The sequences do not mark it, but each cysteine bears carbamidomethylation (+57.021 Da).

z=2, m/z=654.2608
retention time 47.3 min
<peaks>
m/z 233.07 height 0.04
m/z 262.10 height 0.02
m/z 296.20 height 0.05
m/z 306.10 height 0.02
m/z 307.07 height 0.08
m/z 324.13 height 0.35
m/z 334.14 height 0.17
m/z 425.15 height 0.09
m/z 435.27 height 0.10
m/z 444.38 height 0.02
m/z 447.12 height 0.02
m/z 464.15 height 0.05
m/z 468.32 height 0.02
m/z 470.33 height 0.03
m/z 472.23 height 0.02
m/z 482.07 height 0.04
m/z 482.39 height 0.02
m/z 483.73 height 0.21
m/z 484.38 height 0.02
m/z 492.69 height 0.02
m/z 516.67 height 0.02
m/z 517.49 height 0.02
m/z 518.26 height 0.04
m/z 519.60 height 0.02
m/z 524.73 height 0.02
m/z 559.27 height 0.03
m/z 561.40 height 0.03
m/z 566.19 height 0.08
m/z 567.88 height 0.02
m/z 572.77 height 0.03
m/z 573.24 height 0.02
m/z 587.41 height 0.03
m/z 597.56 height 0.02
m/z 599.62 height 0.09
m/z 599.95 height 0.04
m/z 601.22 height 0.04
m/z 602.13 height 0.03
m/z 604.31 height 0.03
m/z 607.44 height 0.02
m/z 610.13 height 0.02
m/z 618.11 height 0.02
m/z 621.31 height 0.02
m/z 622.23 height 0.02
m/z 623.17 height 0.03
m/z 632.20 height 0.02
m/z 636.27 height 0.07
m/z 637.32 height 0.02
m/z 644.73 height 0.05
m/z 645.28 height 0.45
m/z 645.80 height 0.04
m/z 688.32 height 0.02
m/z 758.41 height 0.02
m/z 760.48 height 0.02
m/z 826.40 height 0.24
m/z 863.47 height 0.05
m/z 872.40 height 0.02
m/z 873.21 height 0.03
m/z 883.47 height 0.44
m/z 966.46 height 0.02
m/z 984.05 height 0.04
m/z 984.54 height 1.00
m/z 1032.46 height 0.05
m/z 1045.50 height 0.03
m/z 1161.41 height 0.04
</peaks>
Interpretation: YCTGPYMCGAK
How sure: 99%
Alternative assignments: -
Chemical formula: C55H82N14O17S3
Calculated monoisotopic mass: 1306.5145 Da
Explained intensity: 68%
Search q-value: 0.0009
Source protein: glutathione transferase (AB1Y20_009985, A0AB34K642)
Location: 148-158
Organism: Prymnesium parvum
Observed mass: 1306.507 Da
Order taken from the database: P5-Y6, C8-A10
Ions assigned:
* 435.27 = y4
* 566.19 = y5
* 826.40 = y7
* 883.47 = y8
* 984.54 = y9
* 492.69 = y9^2
* 572.77 = y10^2
* 324.13 = b2
* 425.15 = b3
* 482.07 = b4
* 873.21 = b7
* 1161.41 = b10
* 966.46 = y9-H2O
* 483.73 = y9-H2O^2
* 306.10 = b2-H2O
* 464.15 = b4-H2O
* 296.20 = a2
* 645.28 = precursor-H2O^2

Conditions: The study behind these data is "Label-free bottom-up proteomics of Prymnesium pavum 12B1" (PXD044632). Derived from Prymnesium parvum. Recorded for this sample: strain: 12B1; material: lyophilized cell pellet; extract: tryptic peptides (urea/SDS lysate). The enzyme used for digestion was trypsin. Instrument: Orbitrap Fusion, CID. Fragment m/z values are accurate only to about 0.5.